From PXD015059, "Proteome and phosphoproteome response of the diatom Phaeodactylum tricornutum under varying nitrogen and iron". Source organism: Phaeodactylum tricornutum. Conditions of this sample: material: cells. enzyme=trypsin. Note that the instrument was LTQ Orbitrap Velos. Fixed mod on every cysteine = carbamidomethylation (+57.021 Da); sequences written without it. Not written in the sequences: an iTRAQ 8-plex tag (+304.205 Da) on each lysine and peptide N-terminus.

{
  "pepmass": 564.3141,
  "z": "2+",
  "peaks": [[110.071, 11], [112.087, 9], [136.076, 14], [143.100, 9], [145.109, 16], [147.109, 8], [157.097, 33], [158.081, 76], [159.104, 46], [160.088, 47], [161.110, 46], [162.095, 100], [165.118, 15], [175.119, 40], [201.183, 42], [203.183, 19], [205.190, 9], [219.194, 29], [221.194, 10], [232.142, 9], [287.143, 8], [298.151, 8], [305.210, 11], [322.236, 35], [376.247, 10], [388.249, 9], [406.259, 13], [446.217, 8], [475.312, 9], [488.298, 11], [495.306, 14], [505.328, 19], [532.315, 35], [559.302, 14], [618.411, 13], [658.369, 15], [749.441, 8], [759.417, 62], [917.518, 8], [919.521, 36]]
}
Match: TVIMM[Oxidation]GR [70%] / TVIM[Oxidation]MGR [20%]
The peaks do not settle the modification site.
Species: Phaeodactylum tricornutum | Measured neutral mass: 1126.614 Da
Peaks accounted for (best match): 112.087 [imm R-NH3], 175.119 [y1], 232.142 [y2], 305.210 [tag ion], 406.259 [b1], 446.217 [y4-CH4SO], 505.328 [b2], 532.315 [p-CH4SO++], 559.302 [y5-CH4SO], 618.411 [b3], 658.369 [y6-CH4SO]